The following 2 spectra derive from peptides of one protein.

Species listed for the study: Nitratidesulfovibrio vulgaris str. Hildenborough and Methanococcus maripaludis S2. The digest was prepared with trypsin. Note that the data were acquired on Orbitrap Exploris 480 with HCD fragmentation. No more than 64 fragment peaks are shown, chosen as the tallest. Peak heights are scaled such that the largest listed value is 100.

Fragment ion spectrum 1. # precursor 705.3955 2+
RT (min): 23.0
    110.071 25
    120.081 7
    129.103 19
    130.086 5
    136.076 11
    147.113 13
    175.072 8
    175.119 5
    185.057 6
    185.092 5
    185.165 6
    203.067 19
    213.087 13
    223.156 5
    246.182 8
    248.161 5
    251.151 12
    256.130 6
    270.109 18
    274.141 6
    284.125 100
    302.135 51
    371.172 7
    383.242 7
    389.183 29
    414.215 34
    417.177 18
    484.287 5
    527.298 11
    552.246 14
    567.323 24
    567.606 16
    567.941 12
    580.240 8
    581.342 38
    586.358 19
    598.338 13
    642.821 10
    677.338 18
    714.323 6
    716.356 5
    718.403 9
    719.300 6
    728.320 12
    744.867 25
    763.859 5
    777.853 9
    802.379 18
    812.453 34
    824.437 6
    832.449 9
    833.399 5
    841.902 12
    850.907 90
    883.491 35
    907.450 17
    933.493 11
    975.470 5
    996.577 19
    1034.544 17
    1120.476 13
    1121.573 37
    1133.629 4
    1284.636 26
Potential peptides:
#1 YLHLAPEPQLTK (confidence 99%)
Fragment assignments: imm(H) 110.071, y1-H2O 129.103, y1-NH3 130.086, imm(Y) 136.076, y1 147.113, y2 248.161, b3 414.215, b4 527.298, y10++ 567.323, y5 586.358, b5 598.338, y7 812.453, b7 824.437, y8 883.491, y9 996.577, y10 1133.629

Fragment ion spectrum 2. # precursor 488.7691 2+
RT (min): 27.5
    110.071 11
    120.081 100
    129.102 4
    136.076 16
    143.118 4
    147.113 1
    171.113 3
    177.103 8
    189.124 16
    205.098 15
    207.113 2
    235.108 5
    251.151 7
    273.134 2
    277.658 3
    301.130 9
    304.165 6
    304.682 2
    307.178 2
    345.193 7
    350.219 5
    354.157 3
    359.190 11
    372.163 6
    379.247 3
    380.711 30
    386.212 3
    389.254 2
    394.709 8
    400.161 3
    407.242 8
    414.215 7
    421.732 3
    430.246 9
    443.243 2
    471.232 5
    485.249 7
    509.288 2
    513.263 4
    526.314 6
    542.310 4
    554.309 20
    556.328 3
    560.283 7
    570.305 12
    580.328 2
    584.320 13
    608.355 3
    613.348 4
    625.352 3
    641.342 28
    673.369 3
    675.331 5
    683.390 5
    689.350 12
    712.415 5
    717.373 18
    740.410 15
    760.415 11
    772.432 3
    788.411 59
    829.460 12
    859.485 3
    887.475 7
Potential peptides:
#1 FGVIHYAVA (confidence 99%)
Fragment assignments: imm(H) 110.071, imm(F) 120.081, imm(Y) 136.076, y2-H2O 171.113, a2 177.103, y2 189.124, b2 205.098, internal YA-CO 207.113, internal YA 235.108, internal IH 251.151, internal HY-CO 273.134, b5++ 277.658, internal HY 301.130, b3 304.165, internal VIH 350.219, b6++ 359.190, b7++ 394.709, internal GVIH 407.242, internal IHY 414.215, internal HYAV 471.232, internal IHYA 485.249, a5 526.314, b5 554.309, y5 560.283, y6 673.369, b6 717.373, a7 760.415, y7 772.432, b7 788.411, y8 829.460, a8 859.485, b8 887.475

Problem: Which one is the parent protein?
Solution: Alanine dehydrogenase (ald, Q6LX40, Methanococcus maripaludis).

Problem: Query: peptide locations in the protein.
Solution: YLHLAPEPQLTK (94-105), FGVIHYAVA (292-300).

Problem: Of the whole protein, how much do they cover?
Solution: 6%, that is 21 of 373 residues.